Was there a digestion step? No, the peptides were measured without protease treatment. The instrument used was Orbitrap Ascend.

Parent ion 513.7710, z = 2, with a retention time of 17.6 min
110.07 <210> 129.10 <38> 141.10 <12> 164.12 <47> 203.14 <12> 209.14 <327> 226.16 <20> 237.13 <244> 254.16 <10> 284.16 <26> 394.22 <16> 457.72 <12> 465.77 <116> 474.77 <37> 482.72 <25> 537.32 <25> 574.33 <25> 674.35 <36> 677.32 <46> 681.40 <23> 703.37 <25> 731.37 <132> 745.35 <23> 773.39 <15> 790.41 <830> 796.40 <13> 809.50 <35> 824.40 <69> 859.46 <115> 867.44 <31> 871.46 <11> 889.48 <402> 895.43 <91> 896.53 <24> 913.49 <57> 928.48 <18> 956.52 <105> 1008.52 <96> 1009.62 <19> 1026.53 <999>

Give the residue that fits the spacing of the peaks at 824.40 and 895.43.
Delta = 71.03; match: alanine (A) (residue mass 71.04).

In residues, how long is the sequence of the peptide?
9 residues in total.

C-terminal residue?
Leucine or isoleucine, written L/I.

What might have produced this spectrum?
HVSERSQAL - near certain

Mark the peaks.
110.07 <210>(Imm-H) 129.10 <38>(?) 141.10 <12>(?) 164.12 <47>(?) 203.14 <12>(y(2)) 209.14 <327>(a(2)) 226.16 <20>(?) 237.13 <244>(b(2)) 254.16 <10>(?) 284.16 <26>(?) 394.22 <16>(?) 457.72 <12>(?) 465.77 <116>(?) 474.77 <37>(?) 482.72 <25>(?) 537.32 <25>(?) 574.33 <25>(y(5)) 674.35 <36>(?) 677.32 <46>(?) 681.40 <23>(?) 703.37 <25>(y(6)) 731.37 <132>(?) 745.35 <23>(?) 773.39 <15>(y(7)-NH3) 790.41 <830>(y(7)) 796.40 <13>(a(7)) 809.50 <35>(?) 824.40 <69>(b(7)) 859.46 <115>(?) 867.44 <31>(a(8)) 871.46 <11>(y(8)-H2O) 889.48 <402>(y(8)) 895.43 <91>(b(8)) 896.53 <24>(?) 913.49 <57>(?) 928.48 <18>(?) 956.52 <105>(?) 1008.52 <96>(?) 1009.62 <19>(?) 1026.53 <999>(prec)

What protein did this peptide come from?
Transcription factor E2F5 (E2F5, Q15329), residues 276 to 284.

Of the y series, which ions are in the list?
y2, y5, y6, y7 and y8.

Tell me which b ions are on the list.
b2, b7 and b8.